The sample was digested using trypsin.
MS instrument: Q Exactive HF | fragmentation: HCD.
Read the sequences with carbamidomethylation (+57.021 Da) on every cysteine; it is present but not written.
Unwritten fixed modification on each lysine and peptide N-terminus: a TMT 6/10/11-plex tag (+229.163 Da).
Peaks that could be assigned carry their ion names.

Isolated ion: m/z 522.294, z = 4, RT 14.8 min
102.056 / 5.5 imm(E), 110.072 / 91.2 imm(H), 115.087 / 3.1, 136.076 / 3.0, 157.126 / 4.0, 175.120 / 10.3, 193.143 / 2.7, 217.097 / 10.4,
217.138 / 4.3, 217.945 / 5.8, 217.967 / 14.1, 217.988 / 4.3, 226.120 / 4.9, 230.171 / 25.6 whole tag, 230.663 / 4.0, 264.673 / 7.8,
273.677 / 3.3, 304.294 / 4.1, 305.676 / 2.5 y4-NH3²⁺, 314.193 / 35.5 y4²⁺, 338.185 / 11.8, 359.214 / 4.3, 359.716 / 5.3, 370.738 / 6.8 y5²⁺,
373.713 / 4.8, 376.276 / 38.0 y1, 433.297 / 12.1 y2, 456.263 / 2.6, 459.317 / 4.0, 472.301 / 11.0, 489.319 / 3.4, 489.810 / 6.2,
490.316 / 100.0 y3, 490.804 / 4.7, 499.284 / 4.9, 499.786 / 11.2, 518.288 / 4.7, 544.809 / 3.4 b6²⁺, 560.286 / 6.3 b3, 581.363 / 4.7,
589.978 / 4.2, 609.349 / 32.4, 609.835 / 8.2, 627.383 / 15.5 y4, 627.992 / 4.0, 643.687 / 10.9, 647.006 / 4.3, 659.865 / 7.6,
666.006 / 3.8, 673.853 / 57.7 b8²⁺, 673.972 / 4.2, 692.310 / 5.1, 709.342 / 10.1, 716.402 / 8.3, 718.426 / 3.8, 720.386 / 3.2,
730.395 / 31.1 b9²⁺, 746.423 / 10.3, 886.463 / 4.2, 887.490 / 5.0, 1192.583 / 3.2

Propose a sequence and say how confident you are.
{"NTDKNGEELHGGK": "99%"}